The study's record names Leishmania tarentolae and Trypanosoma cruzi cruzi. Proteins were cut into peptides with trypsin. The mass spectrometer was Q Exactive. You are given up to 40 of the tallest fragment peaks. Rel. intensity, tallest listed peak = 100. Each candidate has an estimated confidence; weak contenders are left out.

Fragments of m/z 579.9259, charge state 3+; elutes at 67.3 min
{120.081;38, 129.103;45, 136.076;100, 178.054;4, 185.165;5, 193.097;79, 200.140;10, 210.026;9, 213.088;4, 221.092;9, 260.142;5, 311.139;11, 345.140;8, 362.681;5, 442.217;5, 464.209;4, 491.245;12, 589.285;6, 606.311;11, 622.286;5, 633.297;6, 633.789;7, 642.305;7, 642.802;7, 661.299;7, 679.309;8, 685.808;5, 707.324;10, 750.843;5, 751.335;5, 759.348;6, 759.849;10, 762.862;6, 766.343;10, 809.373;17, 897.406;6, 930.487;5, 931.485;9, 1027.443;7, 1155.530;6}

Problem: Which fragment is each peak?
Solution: 491.245 y4 | 622.286 y5 +M | 679.309 y6 +G | 766.343 y7 +S | 685.808 y12^2+ | 759.348 y13^2+ +F | 221.092 b2 +GY | 809.373 b7 | 345.140 y3-H2O | 661.299 y6-H2O | 750.843 y13-NH3^2+ | 193.097 a2 | 260.142 int(MK) | 311.139 int(YF) | 442.217 int(GRNN) | 120.081 immonium F | 136.076 immonium Y | 759.849 y13^2+ iso1

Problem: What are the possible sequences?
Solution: GYFGRNNYSGMKQES 0.99